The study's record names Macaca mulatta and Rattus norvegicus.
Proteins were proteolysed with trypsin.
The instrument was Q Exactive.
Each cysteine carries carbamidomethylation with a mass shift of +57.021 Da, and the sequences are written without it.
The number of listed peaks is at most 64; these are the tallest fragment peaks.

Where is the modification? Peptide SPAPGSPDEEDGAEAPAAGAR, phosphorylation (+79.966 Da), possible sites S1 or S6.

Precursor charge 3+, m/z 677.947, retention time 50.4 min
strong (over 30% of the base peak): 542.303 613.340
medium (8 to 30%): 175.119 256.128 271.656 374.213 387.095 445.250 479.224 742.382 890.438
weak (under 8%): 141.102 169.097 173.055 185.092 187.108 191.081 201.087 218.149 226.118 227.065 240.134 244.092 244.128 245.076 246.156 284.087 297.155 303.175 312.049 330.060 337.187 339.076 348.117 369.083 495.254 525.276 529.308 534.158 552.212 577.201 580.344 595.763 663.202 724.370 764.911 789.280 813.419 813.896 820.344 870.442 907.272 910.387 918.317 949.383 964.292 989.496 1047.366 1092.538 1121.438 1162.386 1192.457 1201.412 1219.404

The peptide is SPAPGS[+79.9663]PDEEDGAEAPAAGAR; the site is S6. b2 at 185.092 and b3 at 256.128: consistent with S6, not with S1.

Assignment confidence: 99%
Peak annotations: 175.119 (y1); 246.156 (y2); 303.175 (y3); 374.213 (y4); 445.250 (y5); 542.303 (y6); 271.656 (y6++); 613.340 (y7); 742.382 (y8); 813.419 (y9); 870.442 (y10); 185.092 (b2); 256.128 (b3); 577.201 (b6); 789.280 (b8); 918.317 (b9); 1047.366 (b10); 1162.386 (b11); 1219.404 (b12); 525.276 (y6-NH3); 724.370 (y8-H2O); 479.224 (b6-H3PO4); 820.344 (b9-H3PO4); 949.383 (b10-H3PO4); 1121.438 (b12-H3PO4); 1201.412 (b12-H2O); 141.102 (PA-CO internal); 169.097 (PA internal); 173.055 (DG internal); 201.087 (AE internal); 226.118 (APG internal); 227.065 (DE-H2O internal); 240.134 (APA internal); 244.092 (DGA internal); 245.076 (DE internal); 297.155 (PAAG internal); 534.158 (PGS[+79.9663]PD internal); 663.202 (PGS[+79.9663]PDE internal)